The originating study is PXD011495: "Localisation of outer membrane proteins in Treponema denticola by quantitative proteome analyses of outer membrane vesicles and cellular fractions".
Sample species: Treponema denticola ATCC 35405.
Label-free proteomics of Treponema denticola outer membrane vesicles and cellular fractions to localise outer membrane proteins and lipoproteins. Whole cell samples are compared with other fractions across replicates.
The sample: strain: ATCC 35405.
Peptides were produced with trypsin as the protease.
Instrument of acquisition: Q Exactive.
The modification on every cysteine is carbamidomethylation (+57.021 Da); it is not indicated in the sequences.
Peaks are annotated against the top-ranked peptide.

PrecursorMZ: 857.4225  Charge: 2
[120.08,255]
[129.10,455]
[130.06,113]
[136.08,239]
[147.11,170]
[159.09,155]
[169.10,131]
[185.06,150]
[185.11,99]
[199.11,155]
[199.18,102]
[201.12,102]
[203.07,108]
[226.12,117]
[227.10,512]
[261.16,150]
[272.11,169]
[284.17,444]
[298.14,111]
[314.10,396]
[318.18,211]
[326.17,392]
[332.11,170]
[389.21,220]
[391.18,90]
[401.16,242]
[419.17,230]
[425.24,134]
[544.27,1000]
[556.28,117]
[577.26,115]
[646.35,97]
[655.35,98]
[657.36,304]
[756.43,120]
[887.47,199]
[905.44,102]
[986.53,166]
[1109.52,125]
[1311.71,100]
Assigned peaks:
- y1-H2O, 129.10
- y1, 147.11
- b2-H2O, 185.06
- b2, 203.07
- y3, 261.16
- internal EAP, 298.14
- b3-H2O, 314.10
- y4, 318.18
- internal PEV, 326.17
- b3, 332.11
- internal PEVV, 425.24
- y6, 544.27
- internal PEVVM, 556.28
- internal PEVVMV, 655.35
- y7, 657.36
- y8, 756.43
- y9, 887.47
- y10, 986.53
- y13, 1311.71
Assignment: DSEAPEVVMVLPEGGGK, 0.99
Modified residues: none | Monoisotopic mass: 1712.8291 Da | Mass error: +0.8 ppm | Protein: BNR domain protein (TDE_2709, Q73J67) | Observed mass: 1712.830 Da